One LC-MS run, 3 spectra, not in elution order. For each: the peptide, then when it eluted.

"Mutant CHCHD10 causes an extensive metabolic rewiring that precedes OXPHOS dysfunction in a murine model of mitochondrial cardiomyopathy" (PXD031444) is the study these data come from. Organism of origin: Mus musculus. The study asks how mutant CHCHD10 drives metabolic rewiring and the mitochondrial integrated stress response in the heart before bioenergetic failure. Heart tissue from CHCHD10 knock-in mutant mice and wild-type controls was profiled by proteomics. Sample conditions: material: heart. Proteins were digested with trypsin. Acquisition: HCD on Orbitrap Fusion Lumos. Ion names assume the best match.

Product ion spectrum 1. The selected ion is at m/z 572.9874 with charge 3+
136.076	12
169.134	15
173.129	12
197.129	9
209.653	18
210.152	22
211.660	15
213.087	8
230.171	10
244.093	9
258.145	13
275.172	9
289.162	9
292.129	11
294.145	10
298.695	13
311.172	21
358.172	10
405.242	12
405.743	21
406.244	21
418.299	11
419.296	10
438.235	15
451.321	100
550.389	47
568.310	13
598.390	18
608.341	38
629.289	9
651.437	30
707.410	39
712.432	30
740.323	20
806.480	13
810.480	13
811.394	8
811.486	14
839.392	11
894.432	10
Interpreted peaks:
451.321: y1 +K[TMTpro]
550.389: y2 +V
651.437: y3 +T
311.172: b3 +NPV
740.323: b7
839.392: b8 +V
294.145: b3-NH3
811.394: a8
Peptide candidates:
  NPVGEDQVNLTVK[TMTpro] (secure)
Recorded at 46.1 min

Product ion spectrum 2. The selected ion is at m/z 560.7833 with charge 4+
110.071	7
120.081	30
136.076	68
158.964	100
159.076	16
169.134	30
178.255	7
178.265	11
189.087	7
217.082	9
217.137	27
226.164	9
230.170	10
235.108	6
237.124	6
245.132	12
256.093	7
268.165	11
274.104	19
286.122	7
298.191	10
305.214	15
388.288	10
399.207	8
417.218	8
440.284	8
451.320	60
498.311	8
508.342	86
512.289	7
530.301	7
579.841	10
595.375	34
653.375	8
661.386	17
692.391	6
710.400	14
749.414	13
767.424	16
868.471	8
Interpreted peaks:
451.320: y1 +K[TMTpro]
226.164: y1²⁺
508.342: y2 +G
595.375: y3 +S
298.191: y3²⁺
710.400: y4 +D
767.424: y5 +G
868.471: y6 +T
245.132: b2 +LM
417.218: b4 +AT
530.301: b5 +L
692.391: y4-H2O
749.414: y5-H2O
399.207: b4-H2O
512.289: b5-H2O
217.137: a2
159.076: int AS
189.087: int ST
217.082: int DT
235.108: int FS
256.093: int SAD-H2O
274.104: int SAD
120.081: imm. F
136.076: imm. Y
305.214: cleaved tag
Peptide candidates:
  LMATLFSTYASADTGDSGK[TMTpro] (secure)
Recorded at 73.2 min

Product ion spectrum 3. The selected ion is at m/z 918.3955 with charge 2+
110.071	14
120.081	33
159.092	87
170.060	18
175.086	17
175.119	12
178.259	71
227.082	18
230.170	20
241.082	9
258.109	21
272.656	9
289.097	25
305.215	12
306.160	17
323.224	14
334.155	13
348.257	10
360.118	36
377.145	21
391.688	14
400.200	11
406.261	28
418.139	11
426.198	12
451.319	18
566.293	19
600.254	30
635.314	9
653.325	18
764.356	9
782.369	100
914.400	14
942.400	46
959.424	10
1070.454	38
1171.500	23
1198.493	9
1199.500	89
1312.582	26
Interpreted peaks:
377.145: y3 +WGD
406.261: b1 +[TMTpro]-T
566.293: b2 +C[Carbamidomethyl]
653.325: b3 +S
782.369: b4 +E
942.400: b5 +C[Carbamidomethyl]
1070.454: b6 +Q
1199.500: b7 +E
1312.582: b8 +L
635.314: b3-H2O
764.356: b4-H2O
914.400: a5
1171.500: a7
258.109: int QE
289.097: int C[Carbamidomethyl]Q
306.160: int FW-CO
334.155: int FW
418.139: int EC[Carbamidomethyl]Q
120.081: imm. F
159.092: imm. W
305.215: cleaved tag
Peptide candidates:
  [TMTpro]-TC[Carbamidomethyl]SEC[Carbamidomethyl]QELFWGD (probable)
Recorded at 72.6 min